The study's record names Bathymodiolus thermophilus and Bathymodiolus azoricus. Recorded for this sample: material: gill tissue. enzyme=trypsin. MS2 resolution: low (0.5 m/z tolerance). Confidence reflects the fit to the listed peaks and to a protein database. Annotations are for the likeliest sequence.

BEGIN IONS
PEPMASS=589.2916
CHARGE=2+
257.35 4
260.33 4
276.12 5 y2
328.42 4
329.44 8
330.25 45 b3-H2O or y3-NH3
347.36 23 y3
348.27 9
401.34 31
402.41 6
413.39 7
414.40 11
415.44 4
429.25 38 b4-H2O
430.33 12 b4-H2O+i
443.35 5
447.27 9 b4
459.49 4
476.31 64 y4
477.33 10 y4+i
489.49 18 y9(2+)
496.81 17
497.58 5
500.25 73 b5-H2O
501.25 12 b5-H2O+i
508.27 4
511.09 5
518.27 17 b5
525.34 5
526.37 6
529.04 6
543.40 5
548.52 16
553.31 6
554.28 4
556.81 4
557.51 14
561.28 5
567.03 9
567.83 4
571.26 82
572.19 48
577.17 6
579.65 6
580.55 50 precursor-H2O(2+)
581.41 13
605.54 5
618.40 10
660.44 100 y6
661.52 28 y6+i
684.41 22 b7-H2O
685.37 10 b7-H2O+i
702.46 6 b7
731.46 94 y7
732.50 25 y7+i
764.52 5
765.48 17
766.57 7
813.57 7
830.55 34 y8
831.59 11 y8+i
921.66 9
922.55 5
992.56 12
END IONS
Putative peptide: EAM[Oxidation]VAAIEAEK, 0.99
Mods: oxidation on M3
Elemental formula: C49H84N12O19S
Calculated monoisotopic mass: 1176.5696 Da
Matched intensity: 61%
Cleavages seen: 7 of 10
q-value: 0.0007
Order taken from the database: E1-A2, A6-I7, E10-K11